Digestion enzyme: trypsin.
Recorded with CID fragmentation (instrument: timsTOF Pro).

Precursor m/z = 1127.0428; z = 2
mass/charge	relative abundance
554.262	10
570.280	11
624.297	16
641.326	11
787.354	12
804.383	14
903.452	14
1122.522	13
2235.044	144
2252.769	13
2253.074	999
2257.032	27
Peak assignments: 1122.52 = y10; 570.28 = b6; 641.33 = b7 +A; 804.38 = b8 +Y; 903.45 = b9 +V; 624.30 = b7-NH3; 787.35 = b8-NH3; 2253.07 = precursor
Proposed peptides: {"QGPTSVAYVEVNNNSM[Dioxidation]LNVGK": "very weak"}
Neutral mass: 2252.071 Da